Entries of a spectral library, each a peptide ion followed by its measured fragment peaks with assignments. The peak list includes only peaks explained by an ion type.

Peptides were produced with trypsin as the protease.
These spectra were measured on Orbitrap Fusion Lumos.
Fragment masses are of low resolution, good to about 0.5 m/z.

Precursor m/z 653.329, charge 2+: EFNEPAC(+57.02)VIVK
102.06: 5 a1
120.14: 14 F immonium
130.15: 5 y1-NH3
147.13: 15 y1
246.21: 13 y2
249.18: 38 a2
259.24: 21 b2-H2O
277.10: 9 b2
341.35: 2 y3-H2O
345.24: 3 y6^2
359.30: 13 y3
373.17: 47 b3-H2O
391.16: 10 b3
393.79: 19 y7^2
458.35: 8 y4
520.28: 4 b4
618.38: 8 y5
670.39: 5 b6-H2O
689.45: 13 y6
786.49: 100 y7
787.43: 6 y7 isotope
897.53: 8 y8-H2O
915.41: 11 y8
916.29: 2 y8 isotope
1012.58: 3 y9-NH3
1029.57: 13 y9
Estimated confidence: firm

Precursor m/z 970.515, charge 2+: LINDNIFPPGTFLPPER
120.11: 31 F immonium
175.13: 13 y1
199.24: 13 a2
227.30: 10 b2
341.34: 12 b3
401.28: 13 y3
438.30: 6 b4-H2O
439.20: 7 b4-NH3
456.34: 7 b4
481.30: 7 y4-NH3
498.27: 49 y4
499.17: 5 y4 isotope
542.30: 9 a5
553.34: 18 b5-NH3
555.76: 21 y10^2
570.25: 19 b5
666.40: 6 b6-NH3
683.43: 14 b6
916.63: 7 y8
961.64: 6 precursor-H2O^2
1013.56: 13 y9
1092.63: 7 y10-H2O
1093.67: 7 y10-NH3
1110.61: 100 y10
1111.70: 16 y10 isotope
1257.65: 28 y11
1258.69: 6 y11 isotope
Estimated confidence: firm

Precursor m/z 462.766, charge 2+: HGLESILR
158.11: 5 y1-NH3
167.15: 7 a2
175.18: 26 y1
177.12: 4 b2-H2O
195.12: 33 b2
271.27: 6 y2-NH3
290.21: 10 b3-H2O
308.24: 6 b3
437.29: 5 b4
453.89: 19 precursor-H2O^2
488.40: 15 y4
617.39: 17 y5
619.40: 5 b6-H2O
637.38: 5 b6
730.51: 30 y6
787.48: 100 y7
788.51: 8 y7 isotope
Estimated confidence: firm

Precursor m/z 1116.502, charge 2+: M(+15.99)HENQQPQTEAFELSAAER
175.12: 63 y1
267.16: 21 b2-H2O
285.22: 100 b2
304.26: 20 y2
375.31: 27 y3
414.20: 74 b3
429.29: 21 y4-NH3
446.31: 28 y4
528.20: 48 b4
533.31: 39 y5
628.34: 99 y6-H2O or a5
646.37: 44 y6
656.31: 54 b5
775.40: 46 y7
784.33: 90 b6
922.51: 20 y8
993.50: 47 y9
1043.17: 22 y18^2
1122.65: 29 y10
1223.68: 18 y11
1448.71: 79 y13
Estimated confidence: firm